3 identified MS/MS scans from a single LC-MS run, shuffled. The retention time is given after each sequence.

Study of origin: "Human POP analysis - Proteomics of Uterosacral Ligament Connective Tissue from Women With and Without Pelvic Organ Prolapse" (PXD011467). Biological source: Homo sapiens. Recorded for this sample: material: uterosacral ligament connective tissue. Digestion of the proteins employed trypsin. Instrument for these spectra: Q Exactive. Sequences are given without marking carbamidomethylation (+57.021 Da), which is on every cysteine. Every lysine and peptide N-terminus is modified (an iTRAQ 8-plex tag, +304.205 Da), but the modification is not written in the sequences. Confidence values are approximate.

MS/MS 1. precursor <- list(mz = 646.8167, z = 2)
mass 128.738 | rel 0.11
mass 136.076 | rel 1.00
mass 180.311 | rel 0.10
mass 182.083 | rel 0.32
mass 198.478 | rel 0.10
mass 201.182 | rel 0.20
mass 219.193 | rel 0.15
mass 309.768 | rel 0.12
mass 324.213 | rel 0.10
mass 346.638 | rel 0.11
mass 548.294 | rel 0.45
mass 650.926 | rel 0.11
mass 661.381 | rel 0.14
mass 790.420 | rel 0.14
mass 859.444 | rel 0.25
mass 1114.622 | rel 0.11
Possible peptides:
1. NELESYAY: firm
Assignments:
136.076  immonium Y
182.083  y(1)
548.294  b(2)
661.381  b(3)
790.420  b(4)
859.444  b(5)-H2O
RT: 55.3 min

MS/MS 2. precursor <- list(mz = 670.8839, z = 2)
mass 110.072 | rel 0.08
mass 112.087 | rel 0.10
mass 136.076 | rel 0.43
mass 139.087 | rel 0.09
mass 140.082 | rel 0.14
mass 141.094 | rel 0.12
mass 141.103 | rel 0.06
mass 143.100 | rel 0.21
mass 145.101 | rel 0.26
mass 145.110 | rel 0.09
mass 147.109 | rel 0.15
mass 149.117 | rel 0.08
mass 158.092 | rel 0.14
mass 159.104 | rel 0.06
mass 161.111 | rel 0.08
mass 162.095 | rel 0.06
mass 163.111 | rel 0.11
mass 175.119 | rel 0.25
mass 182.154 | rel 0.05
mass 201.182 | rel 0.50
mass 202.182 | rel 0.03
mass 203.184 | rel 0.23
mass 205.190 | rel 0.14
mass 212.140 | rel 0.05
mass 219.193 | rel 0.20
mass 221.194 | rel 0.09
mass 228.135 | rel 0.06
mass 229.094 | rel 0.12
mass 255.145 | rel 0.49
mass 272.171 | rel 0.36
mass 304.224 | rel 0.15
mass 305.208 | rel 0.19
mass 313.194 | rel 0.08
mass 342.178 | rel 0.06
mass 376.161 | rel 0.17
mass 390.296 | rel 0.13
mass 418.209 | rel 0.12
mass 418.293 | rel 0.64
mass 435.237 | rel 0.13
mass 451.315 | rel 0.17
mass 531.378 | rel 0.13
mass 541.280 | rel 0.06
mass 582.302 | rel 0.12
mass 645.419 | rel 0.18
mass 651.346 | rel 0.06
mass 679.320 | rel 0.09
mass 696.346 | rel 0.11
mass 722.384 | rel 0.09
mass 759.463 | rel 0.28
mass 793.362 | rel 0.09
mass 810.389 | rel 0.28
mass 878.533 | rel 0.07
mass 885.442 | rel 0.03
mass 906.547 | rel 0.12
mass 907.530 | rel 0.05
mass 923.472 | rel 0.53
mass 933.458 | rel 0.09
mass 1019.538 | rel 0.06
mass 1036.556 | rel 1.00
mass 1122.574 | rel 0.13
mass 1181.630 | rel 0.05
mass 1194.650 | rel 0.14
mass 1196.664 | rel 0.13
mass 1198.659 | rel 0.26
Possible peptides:
1. LLNNFYPR: firm
Assignments:
112.087  immonium R-NH3
136.076  immonium Y
158.092  y(1)-NH3
175.119  y(1)
228.135  internal LN
229.094  internal NN
255.145  y(2)-NH3
272.171  y(2)
342.178  internal LNN
376.161  internal NNF
390.296  a(1)
418.209  y(3)-NH3
418.293  b(1)
435.237  y(3)
531.378  b(2)
582.302  y(4)
645.419  b(3)
679.320  y(5)-NH3
696.346  y(5)
759.463  b(4)
793.362  y(6)-NH3
810.389  y(6)
878.533  a(5)
906.547  b(5)
923.472  y(7)
RT: 56.5 min

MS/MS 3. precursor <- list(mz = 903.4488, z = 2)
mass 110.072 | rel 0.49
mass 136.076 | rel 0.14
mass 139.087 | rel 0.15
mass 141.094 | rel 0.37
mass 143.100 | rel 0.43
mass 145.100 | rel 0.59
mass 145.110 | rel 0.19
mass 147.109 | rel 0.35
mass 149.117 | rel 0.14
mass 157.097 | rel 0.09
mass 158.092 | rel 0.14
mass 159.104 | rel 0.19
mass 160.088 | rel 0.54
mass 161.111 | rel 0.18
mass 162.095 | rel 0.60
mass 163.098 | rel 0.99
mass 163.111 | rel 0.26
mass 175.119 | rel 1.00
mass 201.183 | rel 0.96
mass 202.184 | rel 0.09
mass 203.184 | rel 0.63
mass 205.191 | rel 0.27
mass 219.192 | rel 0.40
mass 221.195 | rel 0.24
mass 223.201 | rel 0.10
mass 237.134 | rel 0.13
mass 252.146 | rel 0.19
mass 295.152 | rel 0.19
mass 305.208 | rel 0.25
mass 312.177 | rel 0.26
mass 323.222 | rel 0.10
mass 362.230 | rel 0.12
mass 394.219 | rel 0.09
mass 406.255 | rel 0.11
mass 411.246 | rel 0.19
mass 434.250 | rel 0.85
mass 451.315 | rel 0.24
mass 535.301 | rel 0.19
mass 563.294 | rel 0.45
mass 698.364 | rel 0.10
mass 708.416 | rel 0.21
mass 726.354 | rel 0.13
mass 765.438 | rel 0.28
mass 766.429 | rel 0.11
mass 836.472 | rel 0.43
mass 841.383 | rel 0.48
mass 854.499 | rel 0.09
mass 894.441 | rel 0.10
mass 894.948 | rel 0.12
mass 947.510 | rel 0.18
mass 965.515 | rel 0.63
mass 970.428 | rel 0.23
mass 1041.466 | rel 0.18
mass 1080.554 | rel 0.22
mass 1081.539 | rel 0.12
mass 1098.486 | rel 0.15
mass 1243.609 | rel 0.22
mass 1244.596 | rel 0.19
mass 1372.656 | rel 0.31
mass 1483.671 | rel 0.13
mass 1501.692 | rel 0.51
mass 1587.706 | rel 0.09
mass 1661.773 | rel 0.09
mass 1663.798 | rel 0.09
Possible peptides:
1. Q(deam)EYDEAGPSIVHR: firm
Assignments:
110.072  immonium H
136.076  immonium Y
158.092  y(1)-NH3
175.119  y(1)
237.134  internal VH
295.152  y(2)-NH3
312.177  y(2)
394.219  y(3)-NH3
406.255  a(1)
411.246  y(3)
434.250  b(1)
535.301  a(2)
563.294  b(2)
698.364  a(3)
708.416  y(6)
726.354  b(3)
765.438  y(7)
836.472  y(8)
841.383  b(4)
894.441  parent-H2O++
894.948  parent-NH3++
947.510  y(9)-H2O
965.515  y(9)
970.428  b(5)
1041.466  b(6)
1080.554  y(10)
1098.486  b(7)
1243.609  y(11)
1372.656  y(12)
RT: 31.0 min